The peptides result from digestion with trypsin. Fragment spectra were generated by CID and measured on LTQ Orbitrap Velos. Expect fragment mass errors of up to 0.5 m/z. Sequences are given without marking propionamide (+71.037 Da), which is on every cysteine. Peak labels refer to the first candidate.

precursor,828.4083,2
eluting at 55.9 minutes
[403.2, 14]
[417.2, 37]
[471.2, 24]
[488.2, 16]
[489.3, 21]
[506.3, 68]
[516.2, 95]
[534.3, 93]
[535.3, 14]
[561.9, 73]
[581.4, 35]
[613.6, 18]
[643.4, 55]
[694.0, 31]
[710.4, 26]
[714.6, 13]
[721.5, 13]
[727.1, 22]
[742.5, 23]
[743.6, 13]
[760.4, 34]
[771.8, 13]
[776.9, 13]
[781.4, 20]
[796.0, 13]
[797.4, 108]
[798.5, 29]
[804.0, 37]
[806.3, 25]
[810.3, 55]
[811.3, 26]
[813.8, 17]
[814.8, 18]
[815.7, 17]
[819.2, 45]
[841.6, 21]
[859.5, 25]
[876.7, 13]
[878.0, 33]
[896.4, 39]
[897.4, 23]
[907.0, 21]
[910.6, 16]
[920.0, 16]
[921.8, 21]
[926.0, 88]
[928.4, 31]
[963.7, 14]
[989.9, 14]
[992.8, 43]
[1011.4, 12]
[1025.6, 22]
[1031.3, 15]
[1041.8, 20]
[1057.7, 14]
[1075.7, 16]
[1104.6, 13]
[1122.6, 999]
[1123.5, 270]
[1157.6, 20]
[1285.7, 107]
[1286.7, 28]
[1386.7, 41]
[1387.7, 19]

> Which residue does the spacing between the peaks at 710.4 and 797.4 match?
The residue matching the gap of 87.0 is serine (S), residue mass 87.0.

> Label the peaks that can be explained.
581.4,y4
710.4,y5
797.4,y6
896.4,y7
1025.6,y8
1122.6,y9
561.9,y9²⁺
1285.7,y10
643.4,y10²⁺
1386.7,y11
694.0,y11²⁺
534.3,b5
760.4,b7
859.5,b8
516.2,b5-H2O
742.5,b7-H2O
928.4,b9-H2O
506.3,a5
535.3,b5+i
743.6,b7-H2O+i
798.5,y6+i
897.4,y7+i
1123.5,y9+i
1286.7,y10+i
1387.7,y11+i

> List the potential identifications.
LGVTYPEVSEMQFR
Confidence: near certain, 99%

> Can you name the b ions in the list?
b5, b7 and b8.

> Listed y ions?
y4, y5, y6, y7, y8, y9, y10 and y11.

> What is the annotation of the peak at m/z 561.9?
Assignment for m/z 561.9: y9²⁺, i.e. the last 9 residues (PEVSEMQFR), charge 2+.

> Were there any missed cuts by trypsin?
None present.